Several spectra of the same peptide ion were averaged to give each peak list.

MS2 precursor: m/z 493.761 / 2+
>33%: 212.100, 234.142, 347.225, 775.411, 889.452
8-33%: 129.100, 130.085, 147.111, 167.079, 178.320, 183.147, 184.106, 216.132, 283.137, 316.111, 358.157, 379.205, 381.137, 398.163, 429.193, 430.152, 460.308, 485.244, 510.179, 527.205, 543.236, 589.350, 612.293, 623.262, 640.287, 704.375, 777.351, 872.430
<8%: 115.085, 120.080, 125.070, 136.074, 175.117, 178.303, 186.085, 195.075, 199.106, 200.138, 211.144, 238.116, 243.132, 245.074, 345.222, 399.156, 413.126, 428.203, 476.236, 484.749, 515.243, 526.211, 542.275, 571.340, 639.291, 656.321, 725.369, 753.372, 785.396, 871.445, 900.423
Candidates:
- PNADELLSK (prob. 0.99)
Elemental formula: C42H71N11O16 | Protein: Glutamine--fructose-6-phosphate aminotransferase [isomerizing] (glmS, P17169) | Organism: Escherichia coli
Assignments:
y_1-H2O+	129.10
y_1-NH3+	130.09
y_1+	147.11
a_2+	184.11
NA internal	186.09
b_2-NH3+	195.08
b_2+	212.10
y_2-H2O+	216.13
y_2+	234.14
EL internal	243.13
DE internal	245.07
b_3+	283.14
ADE internal	316.11
y_3+	347.23
DEL internal	358.16
y_7-H2O++	379.21
b_4-NH3+	381.14
b_4+	398.16
ADEL internal	429.19
NADE internal	430.15
y_4+	460.31
precursor-H2O++	484.75
precursor-NH3++	485.24
b_5-NH3+	510.18
b_5+	527.21
y_5-H2O+	571.34
y_5+	589.35
a_6+	612.29
b_6-NH3+	623.26
b_6+	640.29
y_6+	704.38
a_7+	725.37
b_7+	753.37
y_7+	775.41
y_8-H2O+	871.45
y_8-NH3+	872.43
y_8+	889.45

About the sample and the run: The biological material was derived from Escherichia coli. Acquired with HCD fragmentation.